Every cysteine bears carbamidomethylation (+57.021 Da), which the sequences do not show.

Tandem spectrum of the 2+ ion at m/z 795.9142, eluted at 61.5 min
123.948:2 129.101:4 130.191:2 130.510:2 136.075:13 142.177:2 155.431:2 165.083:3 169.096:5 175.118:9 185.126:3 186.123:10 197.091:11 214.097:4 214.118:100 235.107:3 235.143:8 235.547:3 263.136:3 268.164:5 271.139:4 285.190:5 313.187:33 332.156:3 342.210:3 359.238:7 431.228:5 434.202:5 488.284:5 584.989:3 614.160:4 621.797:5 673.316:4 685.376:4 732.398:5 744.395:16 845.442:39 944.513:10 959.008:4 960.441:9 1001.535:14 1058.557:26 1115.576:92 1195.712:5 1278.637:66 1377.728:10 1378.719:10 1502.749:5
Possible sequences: {"VNVYGGGVTGQAEAIR": "high"}
Mods: none | Molecular formula: C68H111N21O23 | Theoretical neutral mass: 1589.8162 Da | Error: -1.5 ppm | Bonds covered: 11 of 15 | Measured neutral mass: 1589.814 Da | Stretches of unproven order: V1-N2, G10-A12, A14-I15
Annotated peaks: 136.075 -> Y immonium; 175.118 -> y1; 185.126 -> internal AI; 186.123 -> a2; 197.091 -> b2-NH3; 214.118 -> b2; 235.143 -> internal VY-CO; 263.136 -> internal VY; 271.139 -> internal GGGV; 285.190 -> a3; 313.187 -> b3; 342.210 -> y3-NH3; 359.238 -> y3; 434.202 -> internal NVYG; 488.284 -> y4; 744.395 -> y7; 845.442 -> y8; 944.513 -> y9; 1001.535 -> y10; 1058.557 -> y11; 1115.576 -> y12; 1278.637 -> y13

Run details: Experimental condition: organism: bacterioplankton community (unclassified bacteria); material: seawater, 0.2-3 µm filter fraction (free-living bacteria); setting: coastal North Sea, 1 m depth, spring phytoplankton bloom; time: sampling day 7; time of day: 9 pm (late); fraction: gel slice 19. The peptides result from digestion with trypsin. Instrument and fragmentation method: Q Exactive, HCD.